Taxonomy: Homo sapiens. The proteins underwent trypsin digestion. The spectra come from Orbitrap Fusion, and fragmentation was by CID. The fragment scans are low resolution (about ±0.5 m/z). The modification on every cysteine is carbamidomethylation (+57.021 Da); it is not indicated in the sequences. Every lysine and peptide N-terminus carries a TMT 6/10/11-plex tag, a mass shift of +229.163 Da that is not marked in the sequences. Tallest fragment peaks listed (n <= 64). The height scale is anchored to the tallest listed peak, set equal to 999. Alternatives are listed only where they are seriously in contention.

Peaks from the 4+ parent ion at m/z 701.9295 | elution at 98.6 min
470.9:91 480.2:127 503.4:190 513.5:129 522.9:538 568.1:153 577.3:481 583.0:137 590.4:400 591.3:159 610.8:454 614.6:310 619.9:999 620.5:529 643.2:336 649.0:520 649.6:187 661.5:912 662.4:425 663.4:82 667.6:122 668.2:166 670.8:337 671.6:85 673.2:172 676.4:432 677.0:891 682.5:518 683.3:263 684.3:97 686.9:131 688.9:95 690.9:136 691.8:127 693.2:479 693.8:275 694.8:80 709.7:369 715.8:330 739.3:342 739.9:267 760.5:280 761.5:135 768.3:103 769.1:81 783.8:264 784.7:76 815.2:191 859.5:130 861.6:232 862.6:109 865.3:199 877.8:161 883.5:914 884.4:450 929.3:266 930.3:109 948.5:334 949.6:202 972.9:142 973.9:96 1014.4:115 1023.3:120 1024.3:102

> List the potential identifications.
GKIIKPLQYQSTVASGTVAR
Reliability: confident, 99%

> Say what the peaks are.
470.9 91 ?
480.2 127 ?
503.4 190 y5+
513.5 129 ?
522.9 538 ?
568.1 153 ?
577.3 481 ?
583.0 137 ?
590.4 400 y6+
591.3 159 y6+ M+1
610.8 454 ?
614.6 310 b5++
619.9 999 ?
620.5 529 y12++
643.2 336 ?
649.0 520 b11+++
649.6 187 ?
661.5 912 y7+
662.4 425 y7+ M+1
663.4 82 ?
667.6 122 ?
668.2 166 ?
670.8 337 ?
671.6 85 ?
673.2 172 ?
676.4 432 ?
677.0 891 ?
682.5 518 ?
683.3 263 ?
684.3 97 ?
686.9 131 ?
688.9 95 ?
690.9 136 ?
691.8 127 ?
693.2 479 ?
693.8 275 ?
694.8 80 ?
709.7 369 ?
715.8 330 b13+++
739.3 342 ?
739.9 267 ?
760.5 280 y8+
761.5 135 y8+ M+1
768.3 103 ?
769.1 81 ?
783.8 264 b8++
784.7 76 ?
815.2 191 ?
859.5 130 ?
861.6 232 y9+
862.6 109 y9+ M+1
865.3 199 b9++
877.8 161 ?
883.5 914 ?
884.4 450 ?
929.3 266 b10++
930.3 109 ?
948.5 334 y10+
949.6 202 y10+ M+1
972.9 142 b11++
973.9 96 ?
1014.4 115 ?
1023.3 120 b12++
1024.3 102 ?

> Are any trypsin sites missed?
It contains 1, located after K2.